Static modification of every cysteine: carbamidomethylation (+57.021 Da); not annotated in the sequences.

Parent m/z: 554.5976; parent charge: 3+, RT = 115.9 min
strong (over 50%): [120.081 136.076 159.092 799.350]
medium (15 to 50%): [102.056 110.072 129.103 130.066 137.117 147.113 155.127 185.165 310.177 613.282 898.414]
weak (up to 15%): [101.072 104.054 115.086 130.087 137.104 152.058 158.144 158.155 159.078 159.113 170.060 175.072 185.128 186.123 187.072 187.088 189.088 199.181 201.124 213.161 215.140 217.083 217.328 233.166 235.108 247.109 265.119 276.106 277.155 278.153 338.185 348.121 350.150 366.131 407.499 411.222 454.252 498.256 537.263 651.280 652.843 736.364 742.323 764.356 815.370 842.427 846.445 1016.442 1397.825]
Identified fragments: imm(E) (102.056); y1-H2O (129.103); y1-NH3 (130.087); imm(Y) (136.076); y1 (147.113); int(GE-CO) (159.078); imm(W) (159.092); a2 (185.165); int(GE) (187.072); int(ST) (189.088); b2 (213.161); int(TY-H2O) (247.109); int(TY) (265.119); y2 (310.177); int(N(deam)SY-H2O) (348.121); int(YW) (350.150); int(N(deam)SY) (366.131); y3 (411.222); y4 (498.256); y5 (613.282); a6 (736.364); y6 (742.323); b6 (764.356); y7 (799.350); y8 (898.414)
Rank 1: VLN(deam)SYWVGEDSTYK
Match probability: 0.98
Also possible: -
Formula: C76H108N16O26
Precursor error: +5.4 ppm
Explained intensity: 58%
Organism: Homo sapiens
Residues the ladder does not order: V1-L2, N3-W6

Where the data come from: Source species: Homo sapiens. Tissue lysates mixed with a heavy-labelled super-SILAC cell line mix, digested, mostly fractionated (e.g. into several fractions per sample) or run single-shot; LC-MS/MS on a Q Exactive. Digestion: trypsin. Fragmentation by HCD.